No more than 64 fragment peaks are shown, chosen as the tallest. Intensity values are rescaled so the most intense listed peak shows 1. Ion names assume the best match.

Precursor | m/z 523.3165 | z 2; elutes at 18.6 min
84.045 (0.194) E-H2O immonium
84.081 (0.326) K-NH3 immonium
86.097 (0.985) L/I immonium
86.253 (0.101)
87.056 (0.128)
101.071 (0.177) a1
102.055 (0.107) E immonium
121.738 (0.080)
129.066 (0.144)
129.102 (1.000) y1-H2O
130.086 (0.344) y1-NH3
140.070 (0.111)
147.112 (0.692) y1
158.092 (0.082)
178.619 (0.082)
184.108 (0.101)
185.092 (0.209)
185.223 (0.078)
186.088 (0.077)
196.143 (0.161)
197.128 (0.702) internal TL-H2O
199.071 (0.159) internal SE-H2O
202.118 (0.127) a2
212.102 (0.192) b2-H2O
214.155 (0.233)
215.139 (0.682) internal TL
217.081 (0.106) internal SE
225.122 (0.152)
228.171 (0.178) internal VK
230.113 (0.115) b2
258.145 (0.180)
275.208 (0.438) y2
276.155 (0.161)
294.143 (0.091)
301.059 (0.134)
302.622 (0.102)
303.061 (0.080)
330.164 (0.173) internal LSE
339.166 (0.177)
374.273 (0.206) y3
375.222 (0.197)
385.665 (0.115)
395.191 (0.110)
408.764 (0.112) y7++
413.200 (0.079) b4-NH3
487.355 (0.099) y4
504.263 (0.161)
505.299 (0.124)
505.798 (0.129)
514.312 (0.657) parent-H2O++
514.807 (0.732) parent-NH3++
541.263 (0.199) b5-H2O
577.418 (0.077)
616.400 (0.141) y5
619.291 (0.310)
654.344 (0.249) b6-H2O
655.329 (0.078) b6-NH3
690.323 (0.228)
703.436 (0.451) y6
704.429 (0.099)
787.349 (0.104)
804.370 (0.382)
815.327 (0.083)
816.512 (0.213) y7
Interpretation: QTLSEIVKK
Est. probability: 99%
Not ruled out: none in contention
Calculated mass: 1044.6179 Da
Precursor error: +0.5 ppm
Share of listed intensity explained: 67%
Bond coverage: 7 of 8
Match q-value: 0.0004
Protein's organism: Aspergillus brasiliensis
Stretches of unproven order: Q1-T2
Probable co-eluting peptide: ELNADEVEK/2 at m/z 523.75, with y2 at 276.155; y3 at 375.222; y4 at 504.263; y5 at 619.291; y7 at 804.370

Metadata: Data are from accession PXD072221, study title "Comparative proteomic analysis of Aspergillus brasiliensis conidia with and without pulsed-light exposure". Organism of origin: Aspergillus brasiliensis CBS 101740. The sample was digested using trypsin. Run on Q Exactive HF.